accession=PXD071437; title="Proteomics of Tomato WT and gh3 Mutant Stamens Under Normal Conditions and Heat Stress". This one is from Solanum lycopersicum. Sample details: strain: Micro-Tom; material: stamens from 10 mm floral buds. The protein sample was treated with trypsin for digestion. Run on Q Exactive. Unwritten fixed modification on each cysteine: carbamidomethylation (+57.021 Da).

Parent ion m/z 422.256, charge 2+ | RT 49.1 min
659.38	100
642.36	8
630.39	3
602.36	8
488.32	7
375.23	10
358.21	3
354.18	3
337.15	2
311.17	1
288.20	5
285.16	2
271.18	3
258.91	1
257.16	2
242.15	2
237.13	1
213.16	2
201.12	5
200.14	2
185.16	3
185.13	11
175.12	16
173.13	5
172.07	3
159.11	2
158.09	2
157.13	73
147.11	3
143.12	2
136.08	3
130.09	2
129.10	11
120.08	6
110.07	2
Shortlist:
1. AIGNISIR (prob. 99%)
Modifications: none | Formula: C36H66N12O11 | Bond coverage: 6 of 7 | Source protein: CBS domain-containing protein (LOC101262200, A0A3Q7FNR9) | Precursor neutral mass: 842.497 Da | Order not shown by the fragments: A1-I2
Peak assignments:
y1	175.12
y2	288.20
y3	375.23
y4	488.32
y5	602.36
y6	659.38
b2	185.13
b3	242.15
y1-17	158.09
y2-17	271.18
y3-17	358.21
y6-17	642.36
a2	157.13
GN internal	172.07
IS-28 internal	173.13
IS internal	201.12
IGN internal	285.16